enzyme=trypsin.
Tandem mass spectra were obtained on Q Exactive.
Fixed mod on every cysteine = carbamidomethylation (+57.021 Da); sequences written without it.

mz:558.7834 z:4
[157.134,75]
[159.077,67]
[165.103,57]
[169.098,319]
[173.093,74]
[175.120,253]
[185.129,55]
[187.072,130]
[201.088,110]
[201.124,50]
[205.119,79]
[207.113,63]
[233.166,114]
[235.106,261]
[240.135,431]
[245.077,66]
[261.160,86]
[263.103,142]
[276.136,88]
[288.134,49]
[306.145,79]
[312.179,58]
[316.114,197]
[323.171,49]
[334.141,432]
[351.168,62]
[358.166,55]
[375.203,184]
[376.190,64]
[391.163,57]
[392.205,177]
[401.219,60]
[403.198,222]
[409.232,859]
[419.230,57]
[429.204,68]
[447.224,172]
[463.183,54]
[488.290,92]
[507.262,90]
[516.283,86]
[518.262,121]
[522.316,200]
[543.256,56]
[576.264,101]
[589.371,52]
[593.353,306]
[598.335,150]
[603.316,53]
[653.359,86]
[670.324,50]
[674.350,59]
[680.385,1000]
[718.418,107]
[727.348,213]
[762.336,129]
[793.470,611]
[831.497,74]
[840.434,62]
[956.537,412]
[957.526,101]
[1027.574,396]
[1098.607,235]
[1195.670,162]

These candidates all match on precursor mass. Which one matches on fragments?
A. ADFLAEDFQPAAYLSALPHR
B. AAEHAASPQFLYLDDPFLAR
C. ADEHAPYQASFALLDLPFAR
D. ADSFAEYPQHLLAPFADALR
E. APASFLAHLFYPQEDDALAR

Answer: A

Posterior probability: 0.99
Peak identities: y1 +R (175.120) | y2 +H (312.179) | y3 +P (409.232) | y3^2+ (205.119) | y4 +L (522.316) | y5 +A (593.353) | y6 +S (680.385) | y7 +L (793.470) | y8 +Y (956.537) | y9 +A (1027.574) | y10 +A (1098.607) | y11 +P (1195.670) | y11^2+ (598.335) | b2 +AD (187.072) | b3 +F (334.141) | b4 +L (447.224) | b5 +A (518.262) | b7 +ED (762.336) | y3-17 (392.205) | y12-18^2+ (653.359) | a2 (159.077) | a3 (306.145) | a4 (419.230) | internal LA-28 (157.134) | internal PA (169.098) | internal AE-28 (173.093) | internal LA (185.129) | internal AE (201.088) | internal LS (201.124) | internal AY-28 (207.113) | internal FL-28 (233.166) | internal AY (235.106) | internal PAA (240.135) | internal ED (245.077) | internal FL (261.160) | internal DF (263.103) | internal FQ (276.136) | internal AED (316.114) | internal DFL (376.190) | internal DFQ (391.163) | internal PAAY (403.198) | internal AEDF (463.183) | internal PAAYL (516.283) | internal PAAYLS (603.316)